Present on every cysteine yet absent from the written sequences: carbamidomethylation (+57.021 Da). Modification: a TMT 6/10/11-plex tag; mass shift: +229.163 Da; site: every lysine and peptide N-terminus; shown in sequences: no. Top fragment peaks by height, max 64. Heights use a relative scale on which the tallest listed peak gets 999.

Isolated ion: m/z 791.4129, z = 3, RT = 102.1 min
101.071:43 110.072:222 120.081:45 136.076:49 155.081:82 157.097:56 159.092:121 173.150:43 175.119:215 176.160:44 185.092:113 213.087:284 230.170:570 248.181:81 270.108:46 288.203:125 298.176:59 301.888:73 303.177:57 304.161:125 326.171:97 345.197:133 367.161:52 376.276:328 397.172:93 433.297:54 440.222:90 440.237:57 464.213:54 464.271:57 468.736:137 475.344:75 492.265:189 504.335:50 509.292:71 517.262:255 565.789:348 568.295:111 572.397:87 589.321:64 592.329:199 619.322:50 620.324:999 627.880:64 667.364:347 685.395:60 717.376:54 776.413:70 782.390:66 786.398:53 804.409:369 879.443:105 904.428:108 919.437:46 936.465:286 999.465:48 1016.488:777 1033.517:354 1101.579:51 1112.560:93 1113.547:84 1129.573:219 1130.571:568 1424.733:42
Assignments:
620.324	b3
1016.488	b7
230.170	tag ion
1130.571	y10
804.409	b5
1033.517	y9
565.789	y10++
667.364	y5
936.465	y8
213.087	int PD
517.262	y9++
110.072	Imm-H
1129.573	b8
175.119	y1
592.329	a3
492.265	b2
468.736	y8++
345.197	b1
185.092	int PS
568.295	y4
879.443	y7
326.171	int PDL
397.172	int PSPD
440.222	y7++
1113.547	y10-NH3
155.081	int PG
776.413	a5
782.390	y6
303.177	y2
440.237	y3
464.271	a2
157.097	int PS-CO
464.213	int PPGPD
717.376	b4
786.398	b5-H2O
367.161	int PGPD
1101.579	a8
999.465	b7-NH3
919.437	y8-NH3
270.108	int GPD
120.081	Imm-F
101.071	Imm-Q
Candidates:
- DFQPSPDLIPPGPDVQHQR [99%]
Modified residues: only the fixed ones | Chemical formula: C103[13C]4H163N28[15N]O32 | Precursor error: +1.9 ppm | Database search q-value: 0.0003 | Protein match: Xin actin-binding repeat-containing protein 1 (Xirp1, O70373) | Location: 328-346 | Taxon: Mus musculus | Neutral mass: 2371.217 Da | Order not shown by the fragments: P6-D7

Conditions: The biological source of the sample is Mus musculus. Recorded for this sample: material: heart; mixed conditions: sexes and strains or genotypes in one TMT set; fraction: 3. The protease here was trypsin. Instrument: Q Exactive HF (fragmentation by HCD).